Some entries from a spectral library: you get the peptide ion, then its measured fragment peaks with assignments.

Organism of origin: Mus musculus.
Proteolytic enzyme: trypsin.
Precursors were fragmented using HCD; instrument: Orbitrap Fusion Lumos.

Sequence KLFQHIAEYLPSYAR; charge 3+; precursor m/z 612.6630
120.080 9 <imm. F> / 129.102 20 / 136.076 22 <imm. Y> / 175.119 10 <y1> / 178.272 7 / 221.084 8
239.094 14 / 241.092 8 / 297.156 22 <y5 2+> / 299.062 10 / 300.061 6 / 301.059 10
304.165 7 / 355.070 47 / 357.068 91 / 417.034 9 / 451.265 6 / 460.220 12
484.271 20 <b8 2+> / 496.249 11 <y4> / 551.805 10 / 565.802 18 <b9 2+> / 570.331 14 / 593.304 100 <y5>
603.817 21 / 651.384 6 / 654.375 17 <b5> / 706.389 10 <y6> / 708.368 6 / 822.381 8
869.457 12 <y7> / 918.415 7 / 919.425 14 / 967.536 10 <b8> / 983.484 11 / 984.505 7
998.485 15 <y8> / 1069.535 21 <y9> / 1130.602 16 <b9> / 1243.682 6 <b10>
Conf.: 99%

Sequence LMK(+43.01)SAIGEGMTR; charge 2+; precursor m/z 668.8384
129.102 38 / 136.062 68 / 147.113 14 / 169.134 17 / 175.119 20 <y1> / 178.054 45
178.254 14 / 178.273 25 / 210.026 27 / 217.137 33 <a2> / 233.095 27 / 245.132 21 <b2>
261.091 19 / 330.060 100 / 359.028 21 / 360.031 25 / 361.027 13 / 416.233 19 <b3>
464.232 15 <y4> / 485.195 14 / 502.798 15 / 530.225 20 / 530.715 20 / 612.786 19
650.292 66 <y6> / 651.287 20 / 682.425 46 / 705.345 24 / 763.371 36 <y7> / 834.408 48 <y8>
852.400 17 / 903.441 13 <y9-H2O> / 921.448 96 <y9> / 923.452 24 / 949.394 62 / 1060.434 18
1075.527 22 <y10-NH3> / 1077.457 71 / 1092.551 21 <y10> / 1206.519 23
Conf.: 90%